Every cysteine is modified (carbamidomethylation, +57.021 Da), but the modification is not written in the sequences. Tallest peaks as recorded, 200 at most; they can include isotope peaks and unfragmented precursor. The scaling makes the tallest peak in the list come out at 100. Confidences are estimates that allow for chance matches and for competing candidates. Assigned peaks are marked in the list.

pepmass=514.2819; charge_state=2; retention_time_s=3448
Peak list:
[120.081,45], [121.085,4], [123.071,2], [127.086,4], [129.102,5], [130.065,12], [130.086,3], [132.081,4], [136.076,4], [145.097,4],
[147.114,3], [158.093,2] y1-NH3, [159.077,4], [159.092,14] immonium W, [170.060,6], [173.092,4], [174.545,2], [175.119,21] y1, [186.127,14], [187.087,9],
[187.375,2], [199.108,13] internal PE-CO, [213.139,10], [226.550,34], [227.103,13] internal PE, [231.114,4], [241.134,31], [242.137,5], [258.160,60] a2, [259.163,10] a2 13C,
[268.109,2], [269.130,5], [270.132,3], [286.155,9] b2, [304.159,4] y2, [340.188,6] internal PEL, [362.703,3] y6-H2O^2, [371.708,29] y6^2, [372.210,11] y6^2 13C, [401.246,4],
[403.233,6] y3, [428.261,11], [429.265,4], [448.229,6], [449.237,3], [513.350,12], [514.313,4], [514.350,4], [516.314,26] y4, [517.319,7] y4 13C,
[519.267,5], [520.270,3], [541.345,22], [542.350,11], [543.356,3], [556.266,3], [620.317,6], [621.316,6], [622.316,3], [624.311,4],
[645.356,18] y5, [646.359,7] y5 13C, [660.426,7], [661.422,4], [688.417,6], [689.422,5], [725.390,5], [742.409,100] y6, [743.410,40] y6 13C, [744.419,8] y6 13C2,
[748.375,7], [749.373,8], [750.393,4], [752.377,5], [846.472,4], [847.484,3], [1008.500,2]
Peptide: WVPELVER
Match confidence: firm, 99%
Theoretical neutral mass: 1026.5498 Da; Mass error: -0.6 ppm; Intensity explained: 50%; Bonds covered: 6 of 7; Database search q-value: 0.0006; Protein match: methylmalonate-semialdehyde dehydrogenase (CoA acylating) (FOMPIDRAFT_1141209, S8EI46); Stretches of unproven order: W1-V2
Likely co-fragmented peptide: RGTLLFTGATASWR/3 at m/z 512.95, with b4 428.261, y3 448.229, y4 519.267, b5 541.345, y5 620.317, b6 688.417, y7 748.375

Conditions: Derived from Fomitopsis pinicola. Protease used: trypsin. Spectra from Orbitrap Exploris 480.